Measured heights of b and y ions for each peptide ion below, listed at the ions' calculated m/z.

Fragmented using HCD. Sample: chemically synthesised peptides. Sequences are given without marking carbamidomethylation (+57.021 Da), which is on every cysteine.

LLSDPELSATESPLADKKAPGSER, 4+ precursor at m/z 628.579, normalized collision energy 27
175.119(0.022) [y1] / 227.175(0.396) [b2] /
273.138(0.034) [y5^2] / 308.656(0.009) [y6^2] /
314.207(0.037) [b3] / 372.704(0.015) [y7^2] /
423.570(0.056) [y12^3] / 429.234(0.081) [b4] /
436.751(0.069) [y8^2] / 448.215(0.009) [y4] /
452.581(0.040) [y13^3] / 494.265(0.011) [y9^2] /
495.595(0.017) [y14^3] / 526.287(0.016) [b5] /
529.278(0.076) [y15^3] / 529.783(0.031) [y10^2] /
545.268(0.102) [y5] / 552.957(0.053) [y16^3] /
581.967(0.059) [y17^3] / 586.325(0.023) [y11^2] /
616.305(0.061) [y6] / 619.662(0.023) [y18^3] /
634.852(0.318) [y12^2] / 655.330(0.168) [b6] /
662.676(0.006) [y19^3] / 678.367(0.357) [y13^2] /
695.027(1.000) [y20^3] / 733.369(0.089) [y21^3] /
742.889(0.288) [y14^2] / 744.400(0.050) [y7] /
762.380(0.253) [y22^3] / 768.414(0.076) [b7] /
793.413(0.490) [y15^2] / 800.075(0.055) [y23^3] /
828.931(0.308) [y16^2] / 855.446(0.042) [b8] /
872.447(0.563) [y17^2] / 926.483(0.035) [b9] /
928.989(0.141) [y18^2] / 987.522(0.010) [y9] /
993.511(0.033) [y19^2] / 1027.531(0.006) [b10] /
1042.037(0.050) [y20^2] / 1058.559(0.007) [y10] /
1099.550(0.005) [y21^2] / 1156.573(0.007) [b11] /
1268.696(0.008) [y12]

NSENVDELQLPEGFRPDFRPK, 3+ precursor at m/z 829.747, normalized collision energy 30
147.113(0.022) [y1] / 202.082(0.462) [b2] /
244.166(0.035) [y2] / 331.125(0.373) [b3] /
400.267(0.016) [y3] / 445.168(0.263) [b4] /
458.262(0.018) [y7^2] / 544.236(0.222) [b5] /
547.335(0.795) [y4] / 560.307(0.139) [y9^2] /
624.828(0.023) [y10^2] / 659.263(0.031) [b6] /
673.354(0.776) [y11^2] / 729.896(0.460) [y12^2] /
759.415(0.043) [y6] / 788.306(0.029) [b7] /
793.926(0.487) [y13^2] / 850.468(0.424) [y14^2] /
901.390(0.022) [b8] / 914.989(0.325) [y15^2] /
972.502(1.000) [y16^2] / 1022.037(0.270) [y17^2] /
1029.448(0.022) [b9] / 1079.058(0.343) [y18^2] /
1119.606(0.018) [y9] / 1143.579(0.124) [y19^2] /
1187.095(0.012) [y20^2] / 1345.701(0.013) [y11]

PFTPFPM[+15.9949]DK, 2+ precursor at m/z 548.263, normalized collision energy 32
147.113(0.034) [y1] / 245.128(0.910) [b2] /
262.140(0.048) [y2] / 327.152(0.010) [y5^2] /
346.176(0.417) [b3] / 375.678(0.122) [y6^2] /
409.175(0.025) [y3] / 426.202(0.064) [y7^2] /
443.229(0.052) [b4] / 506.228(1.000) [y4] /
590.297(0.032) [b5] / 653.296(0.180) [y5] /
687.350(0.049) [b6] / 750.349(0.790) [y6] /
834.385(0.008) [b7] / 851.397(0.445) [y7] /
998.465(0.143) [y8]